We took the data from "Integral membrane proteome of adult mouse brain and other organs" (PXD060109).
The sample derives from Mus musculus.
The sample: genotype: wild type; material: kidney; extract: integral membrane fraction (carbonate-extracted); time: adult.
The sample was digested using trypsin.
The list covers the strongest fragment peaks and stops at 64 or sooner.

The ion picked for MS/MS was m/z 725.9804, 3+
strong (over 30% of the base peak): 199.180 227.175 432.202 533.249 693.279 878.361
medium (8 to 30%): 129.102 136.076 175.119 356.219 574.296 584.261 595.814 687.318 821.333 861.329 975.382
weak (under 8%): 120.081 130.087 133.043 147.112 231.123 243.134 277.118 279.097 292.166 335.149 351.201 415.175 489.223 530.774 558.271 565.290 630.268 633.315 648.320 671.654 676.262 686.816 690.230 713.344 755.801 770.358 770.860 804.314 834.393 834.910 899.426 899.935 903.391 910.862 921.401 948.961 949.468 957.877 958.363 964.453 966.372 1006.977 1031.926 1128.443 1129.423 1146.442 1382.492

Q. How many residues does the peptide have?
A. 17 residues in total.

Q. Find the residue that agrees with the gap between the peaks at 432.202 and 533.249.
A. The spacing comes out at 101.047. That corresponds to threonine (T), residue mass 101.048.

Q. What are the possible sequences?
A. {"LIEFYKHESC(triox)GQC(cam)TPC(cam)R": 0.90}

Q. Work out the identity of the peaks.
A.
y1 175.119
y2 335.149
y3 432.202
y4 533.249
y5 693.279
y6 821.333
y7 878.361
y11 1382.492
y12^2 755.801
y14^2 910.862
y15^2 975.382
y16^2 1031.926
b2 227.175
b3 356.219
b8^2 530.774
b9^2 574.296
b15^2 921.401
y3-NH3 415.175
y5-NH3 676.262
y6-NH3 804.314
y7-NH3 861.329
y15-H2O^2 966.372
b9-H2O^2 565.290
a2 199.180
internal-IE 243.134
internal-EF 277.118
internal-YK 292.166
internal-YKHE 558.271
Imm-F 120.081
Imm-C(cam) 133.043
Imm-Y 136.076

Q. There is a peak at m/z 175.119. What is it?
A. At m/z 175.119: y1, corresponding to the last residue (R), charge 1+.

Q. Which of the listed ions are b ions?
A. b2, b3, b8, b9 and b15.

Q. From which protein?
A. NADH dehydrogenase [ubiquinone] flavoprotein 1, mitochondrial (Ndufv1, Q91YT0), residues 370 to 386.

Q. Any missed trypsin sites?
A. 1 left uncut: after K6.